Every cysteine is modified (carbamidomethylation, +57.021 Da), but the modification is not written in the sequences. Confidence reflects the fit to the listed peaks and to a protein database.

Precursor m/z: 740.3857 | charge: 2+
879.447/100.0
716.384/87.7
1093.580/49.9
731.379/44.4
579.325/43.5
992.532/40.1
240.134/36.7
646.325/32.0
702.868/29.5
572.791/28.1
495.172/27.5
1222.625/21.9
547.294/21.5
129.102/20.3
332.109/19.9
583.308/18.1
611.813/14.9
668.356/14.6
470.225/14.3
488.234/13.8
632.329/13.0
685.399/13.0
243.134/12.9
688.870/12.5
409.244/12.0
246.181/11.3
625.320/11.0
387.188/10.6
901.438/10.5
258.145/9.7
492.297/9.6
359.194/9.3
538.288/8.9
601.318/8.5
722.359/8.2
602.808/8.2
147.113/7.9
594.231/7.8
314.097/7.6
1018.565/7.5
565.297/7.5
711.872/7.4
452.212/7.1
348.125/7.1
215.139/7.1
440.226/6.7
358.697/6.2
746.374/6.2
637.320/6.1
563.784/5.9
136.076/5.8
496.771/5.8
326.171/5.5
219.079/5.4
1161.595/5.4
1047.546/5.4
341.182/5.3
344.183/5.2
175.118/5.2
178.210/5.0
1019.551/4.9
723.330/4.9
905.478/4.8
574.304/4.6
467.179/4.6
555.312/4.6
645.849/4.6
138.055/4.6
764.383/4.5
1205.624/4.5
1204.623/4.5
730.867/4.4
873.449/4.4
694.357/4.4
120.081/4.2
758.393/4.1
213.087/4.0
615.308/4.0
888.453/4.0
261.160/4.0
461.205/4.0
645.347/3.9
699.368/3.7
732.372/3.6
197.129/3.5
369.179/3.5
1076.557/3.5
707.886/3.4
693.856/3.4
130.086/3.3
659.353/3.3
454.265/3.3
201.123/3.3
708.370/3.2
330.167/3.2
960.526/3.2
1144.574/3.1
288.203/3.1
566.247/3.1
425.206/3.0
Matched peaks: y7 879.447 | y6 716.384 | y9 1093.580 | p-H2O²⁺ 731.379 | y5 579.325 | y8 992.532 | b3-H2O 240.134 | b11²⁺ 646.325 | b12²⁺ 702.868 | b10²⁺ 572.791 | y10 1222.625 | y9²⁺ 547.294 | b6-H2O 583.308 | y10²⁺ 611.813 | y11²⁺ 668.356 | b5-H2O 470.225 | b5 488.234 | LE internal 243.134 | b4 387.188 | b8 901.438 | b3 258.145 | y4 492.297 | a4 359.194 | y9-H2O²⁺ 538.288 | b6 601.318 | y10-H2O²⁺ 602.808 | y12²⁺ 711.872 | TL internal 215.139 | y7²⁺ 440.226 | y6²⁺ 358.697 | b7-H2O 746.374 | b11-H2O²⁺ 637.320 | b10-H2O²⁺ 563.784 | imm. Y 136.076 | y8²⁺ 496.771 | LET-H2O internal 326.171 | LET internal 344.183 | b7 764.383 | a8 873.449 | b12-NH3²⁺ 694.357 | imm. F 120.081 | FL internal 261.160 | TL-H2O internal 197.129 | b4-H2O 369.179 | y9-NH3 1076.557 | b12-H2O²⁺ 693.856 | y11-H2O²⁺ 659.353 | SL internal 201.123 | SLE internal 330.167 | b10 1144.574
Match: GSLETLYHSRFLG (prob. 99%)
Calculated mass: 1478.7518 Da
Backbone bonds with an ion: 12 of 12
Peptide ends: one end was not made by the enzyme
Order taken from the database: none

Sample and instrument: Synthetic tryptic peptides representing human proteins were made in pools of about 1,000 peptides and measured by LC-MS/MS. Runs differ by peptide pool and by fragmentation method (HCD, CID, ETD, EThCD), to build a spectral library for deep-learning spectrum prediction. Instrument: Orbitrap Fusion ETD; fragmentation: HCD. Material: synthetic peptides.